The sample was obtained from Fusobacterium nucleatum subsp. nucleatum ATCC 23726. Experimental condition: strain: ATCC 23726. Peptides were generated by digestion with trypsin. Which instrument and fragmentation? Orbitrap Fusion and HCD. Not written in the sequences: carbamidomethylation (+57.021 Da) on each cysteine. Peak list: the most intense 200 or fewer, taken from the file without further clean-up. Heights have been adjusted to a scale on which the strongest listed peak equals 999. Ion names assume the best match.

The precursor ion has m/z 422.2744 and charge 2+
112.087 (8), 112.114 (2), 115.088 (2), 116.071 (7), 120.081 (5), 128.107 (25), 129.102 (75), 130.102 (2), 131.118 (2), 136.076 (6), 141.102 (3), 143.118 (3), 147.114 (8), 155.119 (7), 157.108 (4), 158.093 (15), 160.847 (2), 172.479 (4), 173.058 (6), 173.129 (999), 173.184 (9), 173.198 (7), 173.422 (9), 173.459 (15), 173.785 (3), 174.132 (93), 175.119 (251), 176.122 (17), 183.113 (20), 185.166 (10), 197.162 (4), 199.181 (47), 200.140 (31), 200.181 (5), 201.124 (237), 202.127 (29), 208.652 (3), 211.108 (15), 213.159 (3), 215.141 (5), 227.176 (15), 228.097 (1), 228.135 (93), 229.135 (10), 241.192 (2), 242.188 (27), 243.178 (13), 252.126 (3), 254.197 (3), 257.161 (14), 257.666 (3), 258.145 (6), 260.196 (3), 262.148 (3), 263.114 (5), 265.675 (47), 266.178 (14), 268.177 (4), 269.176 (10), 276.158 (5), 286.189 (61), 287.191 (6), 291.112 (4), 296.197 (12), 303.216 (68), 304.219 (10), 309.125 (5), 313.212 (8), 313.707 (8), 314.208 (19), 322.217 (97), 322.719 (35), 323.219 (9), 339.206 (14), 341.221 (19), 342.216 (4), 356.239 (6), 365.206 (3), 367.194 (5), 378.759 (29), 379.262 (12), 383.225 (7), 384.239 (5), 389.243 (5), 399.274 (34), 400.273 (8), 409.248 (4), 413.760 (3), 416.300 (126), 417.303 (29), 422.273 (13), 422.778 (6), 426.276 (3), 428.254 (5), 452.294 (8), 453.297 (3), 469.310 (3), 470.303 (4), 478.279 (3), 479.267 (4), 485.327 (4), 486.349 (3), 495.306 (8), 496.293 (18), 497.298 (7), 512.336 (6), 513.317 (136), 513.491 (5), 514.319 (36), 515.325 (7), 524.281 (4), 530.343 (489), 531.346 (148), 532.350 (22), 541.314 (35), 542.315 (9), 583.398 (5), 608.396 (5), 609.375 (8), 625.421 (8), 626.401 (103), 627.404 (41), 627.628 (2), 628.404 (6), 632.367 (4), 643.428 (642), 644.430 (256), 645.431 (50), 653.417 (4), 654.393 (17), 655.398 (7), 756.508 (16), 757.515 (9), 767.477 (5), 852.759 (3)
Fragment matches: a2 173.13; y5 643.43; y4 530.34; y5 M+1 644.43; y1 175.12; b2 201.12; y4 M+1 531.35; y4-NH3 513.32; y3 416.30; y5-NH3 626.40; y5²⁺ 322.22; LN internal 228.14; y2 303.22; y2-NH3 286.19; y5 M+2 645.43; y4²⁺ 265.68; LL-CO internal 199.18; y5-NH3 M+1 627.40; y4-NH3 M+1 514.32; y5²⁺ M+1 322.72; y3-NH3 399.27; LN-CO internal 200.14; y3 M+1 417.30; b2 M+1 202.13; y6²⁺ 378.76; LK internal 242.19; y4 M+2 532.35; b2-H2O 183.11; b3 314.21; LLN internal 341.22; y1 M+1 176.12; y6 756.51; y1-NH3 158.09; LL internal 227.18; y4-NH3²⁺ 257.16; y4²⁺ M+1 266.18; parent²⁺ 422.27; y6²⁺ M+1 379.26; b3-H2O 296.20; y2 M+1 304.22; y6 M+1 757.52; y5²⁺ M+2 323.22; y5-NH3²⁺ 313.71; y3-NH3 M+1 400.27; imm R-NH3 112.09; y4-NH3 M+2 515.33; y2-NH3 M+1 287.19; y5-NH3 M+2 628.40; y4-H2O 512.34; parent²⁺ M+1 422.78; b4 428.25; y1-H2O 157.11; parent-NH3²⁺ 413.76; y4-NH3²⁺ M+1 257.67
Proposed sequence: SLLNLKR
Probability correct: 99%
Modified residues: none | Calculated mass: 842.5338 Da | Mass error: +0.5 ppm | Intensity explained: 87% | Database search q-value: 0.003 | Protein: DegT/DnrJ/EryC1/StrS aminotransferase family protein (degT, D5RFH1) | Residues: 11-17 | Protein's organism: Fusobacterium nucleatum | Precursor neutral mass: 842.534 Da | Residues the ladder does not order: none